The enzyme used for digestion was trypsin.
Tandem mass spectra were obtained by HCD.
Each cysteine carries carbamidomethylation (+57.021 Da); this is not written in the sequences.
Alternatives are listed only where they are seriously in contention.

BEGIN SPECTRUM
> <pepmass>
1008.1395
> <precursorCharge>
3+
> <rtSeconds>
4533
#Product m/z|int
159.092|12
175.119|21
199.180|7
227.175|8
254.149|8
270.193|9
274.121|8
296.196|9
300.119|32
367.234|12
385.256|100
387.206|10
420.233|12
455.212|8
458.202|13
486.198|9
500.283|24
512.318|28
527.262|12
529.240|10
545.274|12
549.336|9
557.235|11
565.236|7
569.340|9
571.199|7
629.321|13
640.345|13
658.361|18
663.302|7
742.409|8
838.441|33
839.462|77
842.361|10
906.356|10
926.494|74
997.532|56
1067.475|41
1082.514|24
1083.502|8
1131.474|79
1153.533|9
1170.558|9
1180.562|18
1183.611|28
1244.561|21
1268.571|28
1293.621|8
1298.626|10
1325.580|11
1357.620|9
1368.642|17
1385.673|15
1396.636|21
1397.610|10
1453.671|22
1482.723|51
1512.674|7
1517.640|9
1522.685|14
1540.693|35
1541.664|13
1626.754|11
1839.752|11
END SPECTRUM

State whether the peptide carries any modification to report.
No, nothing to report.

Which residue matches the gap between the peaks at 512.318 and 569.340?
gap=57.022; residue=glycine (G); residue mass=57.021

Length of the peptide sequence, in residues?
Length: 29 residues.

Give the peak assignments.
175.119,y1 +R
385.256,y3 +PL
500.283,y4 +D
629.321,y5 +E
742.409,y6 +L
839.462,y7 +P
420.233,y7++
926.494,y8 +S
997.532,y9 +A
1183.611,y10 +W
1298.626,y11 +D
1385.673,y12 +S
1482.723,y13 +P
270.193,b2 +LR
512.318,b4 +LE
569.340,b5 +G
838.441,b8 +PGD
1082.514,b10 +ED
1268.571,b12 +AD
663.302,b13++ +G
1396.636,b14 +A
1540.693,b16 +GS
1368.642,y12-NH3
1522.685,b16-H2O
300.119,int. PSD
455.212,int. PLED
486.198,int. PSDW
557.235,int. PSDWA
159.092,Imm-W

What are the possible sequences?
LRLEGPGDEDADGAGSPSDWASPLEDPLR - 99%